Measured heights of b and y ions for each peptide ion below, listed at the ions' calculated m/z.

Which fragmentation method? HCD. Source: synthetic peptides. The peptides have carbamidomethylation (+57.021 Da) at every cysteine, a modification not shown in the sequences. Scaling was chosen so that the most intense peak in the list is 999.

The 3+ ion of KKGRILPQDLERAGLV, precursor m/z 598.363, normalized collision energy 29
	(118.086, 100) "y1"
	(129.102, 370) "b2^2"
	(231.170, 20) "y2"
	(257.197, 20) "b2"
	(292.206, 10) "b5^2"
	(348.748, 220) "b6^2"
	(397.274, 80) "b7^2"
	(461.303, 180) "b8^2"
	(470.320, 20) "b4"
	(515.330, 60) "y5"
	(518.817, 190) "b9^2"
	(549.301, 260) "y10^2"
	(575.359, 80) "b10^2"
	(639.880, 20) "b11^2"
	(644.373, 160) "y6"
	(696.488, 190) "b6"
	(717.931, 30) "b12^2"
	(753.449, 10) "b13^2"
	(757.457, 200) "y7"
	(768.946, 689) "y14^2"
	(781.960, 90) "b14^2"
	(832.994, 999) "y15^2"
	(838.502, 220) "b15^2"
	(872.484, 250) "y8"
	(921.599, 10) "b8"
	(1000.542, 60) "y9"
	(1036.626, 20) "b9"
	(1097.595, 90) "y10"

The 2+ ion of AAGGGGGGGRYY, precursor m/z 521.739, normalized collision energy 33
	(143.081, 260) "b2"
	(182.081, 80) "y1"
	(200.103, 80) "b3"
	(257.124, 50) "b4"
	(314.146, 30) "b5"
	(336.659, 70) "y6^2"
	(345.145, 30) "y2"
	(365.169, 80) "y7^2"
	(371.167, 20) "b6"
	(393.680, 110) "y8^2"
	(422.191, 80) "y9^2"
	(450.702, 140) "y10^2"
	(486.220, 130) "y11^2"
	(501.246, 20) "y3"
	(558.267, 90) "y4"
	(615.289, 230) "y5"
	(672.310, 380) "y6"
	(698.333, 30) "b10"
	(729.331, 440) "y7"
	(786.353, 440) "y8"
	(843.374, 340) "y9"
	(861.396, 20) "b11"
	(900.396, 999) "y10"
	(971.433, 60) "y11"

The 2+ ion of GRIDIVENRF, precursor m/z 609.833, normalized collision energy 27
	(166.086, 82) "y1"
	(214.130, 206) "b2"
	(322.187, 31) "y2"
	(327.214, 41) "b3"
	(436.230, 999) "y3"
	(442.241, 917) "b4"
	(527.294, 639) "b9^2"
	(555.325, 165) "b5"
	(565.273, 196) "y4"
	(581.322, 62) "y9^2"
	(654.393, 319) "b6"
	(664.341, 319) "y5"
	(777.425, 906) "y6"
	(783.436, 999) "b7"
	(892.452, 288) "y7"
	(897.479, 134) "b8"
	(1005.536, 402) "y8"

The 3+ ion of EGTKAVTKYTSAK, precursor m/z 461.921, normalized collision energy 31
	(147.113, 609) "y1"
	(218.150, 130) "y2"
	(285.150, 80) "y5^2"
	(305.182, 240) "y3"
	(344.187, 50) "b7^2"
	(349.198, 140) "y6^2"
	(399.721, 180) "y7^2"
	(406.230, 599) "y4"
	(408.235, 60) "b8^2"
	(449.256, 60) "y8^2"
	(484.774, 180) "y9^2"
	(487.251, 80) "b5"
	(489.766, 40) "b9^2"
	(548.822, 110) "y10^2"
	(569.293, 999) "y5"
	(586.320, 170) "b6"
	(599.346, 40) "y11^2"
	(619.325, 140) "b12^2"
	(627.856, 170) "y12^2"
	(697.388, 210) "y6"
	(798.436, 210) "y7"
	(815.462, 60) "b8"
	(968.541, 40) "y9"

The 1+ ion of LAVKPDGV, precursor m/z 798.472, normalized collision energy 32
	(185.128, 809) "b2"
	(284.197, 410) "b3"
	(290.135, 50) "y3"
	(387.187, 999) "y4"
	(412.292, 110) "b4"
	(509.345, 100) "b5"
	(515.282, 679) "y5"
	(614.351, 170) "y6"
	(624.372, 130) "b6"
	(681.393, 100) "b7"

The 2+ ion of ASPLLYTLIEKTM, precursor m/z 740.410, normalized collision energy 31
	(150.058, 300) "y1"
	(159.076, 260) "b2"
	(251.106, 729) "y2"
	(256.129, 220) "b3"
	(369.213, 639) "b4"
	(379.201, 689) "y3"
	(482.297, 559) "b5"
	(508.244, 599) "y4"
	(621.328, 430) "y5"
	(645.361, 190) "b6"
	(661.375, 979) "y11^2"
	(734.412, 270) "y6"
	(746.408, 130) "b7"
	(835.459, 619) "y7"
	(859.492, 100) "b8"
	(998.523, 999) "y8"
	(1111.607, 609) "y9"
	(1224.691, 110) "y10"
	(1321.744, 180) "y11"

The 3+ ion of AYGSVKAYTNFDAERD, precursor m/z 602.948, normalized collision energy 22
	(134.045, 20) "y1"
	(235.108, 260) "b2"
	(290.146, 20) "y2"
	(292.129, 40) "b3"
	(376.664, 70) "y6^2"
	(379.161, 20) "b4"
	(419.188, 50) "y3"
	(433.686, 40) "y7^2"
	(471.240, 20) "b9^2"
	(478.230, 10) "b5"
	(484.209, 30) "y8^2"
	(490.226, 170) "y4"
	(528.261, 40) "b10^2"
	(601.796, 50) "b11^2"
	(605.253, 350) "y5"
	(659.309, 40) "b12^2"
	(665.307, 50) "y11^2"
	(677.362, 20) "b7"
	(714.841, 50) "y12^2"
	(752.321, 130) "y6"
	(758.357, 80) "y13^2"
	(759.349, 10) "b14^2"
	(786.868, 999) "y14^2"
	(840.425, 40) "b8"
	(866.364, 50) "y7"
	(868.400, 40) "y15^2"
	(941.473, 40) "b9"
	(967.412, 10) "y8"
	(1055.516, 80) "b10"

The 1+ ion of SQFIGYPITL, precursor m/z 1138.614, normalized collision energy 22
	(216.098, 20) "b2"
	(233.150, 30) "y2"
	(363.166, 50) "b3"
	(443.286, 999) "y4"
	(476.250, 60) "b4"
	(533.272, 80) "b5"
	(606.350, 160) "y5"
	(663.371, 190) "y6"
	(696.335, 759) "b6"
	(776.455, 80) "y7"
	(793.388, 60) "b7"
	(906.472, 250) "b8"
	(923.524, 80) "y8"
	(1007.520, 160) "b9"

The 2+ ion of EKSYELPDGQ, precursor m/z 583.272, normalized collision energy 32
	(147.076, 420) "y1"
	(204.098, 210) "y2"
	(258.145, 100) "b2"
	(319.125, 100) "y3"
	(345.177, 50) "b3"
	(416.178, 999) "y4"
	(508.240, 50) "b4"
	(529.262, 200) "y5"
	(637.283, 70) "b5"
	(750.367, 160) "b6"
	(962.447, 40) "b8"
	(1019.468, 70) "b9"

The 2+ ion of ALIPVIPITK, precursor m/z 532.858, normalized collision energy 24
	(185.128, 320) "b2"
	(298.213, 240) "b3"
	(384.255, 999) "y7^2"
	(440.797, 250) "y8^2"
	(458.297, 60) "y4"
	(571.381, 20) "y5"
	(670.450, 20) "y6"
	(767.503, 869) "y7"
	(880.587, 30) "y8"

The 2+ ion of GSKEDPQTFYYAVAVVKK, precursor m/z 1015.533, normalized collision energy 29
	(147.113, 80) "y1"
	(273.156, 110) "b3"
	(275.208, 280) "y2"
	(374.276, 140) "y3"
	(402.198, 240) "b4"
	(473.345, 90) "y4"
	(517.225, 999) "b5"
	(544.382, 120) "y5"
	(643.450, 50) "y6"
	(694.312, 30) "b12^2"
	(714.487, 80) "y7"
	(742.337, 80) "b7"
	(843.384, 40) "b8"
	(877.551, 70) "y8"
	(943.507, 80) "y16^2"
	(1040.614, 130) "y9"
	(1153.516, 40) "b10"
	(1187.682, 40) "y10"
	(1513.841, 150) "y13"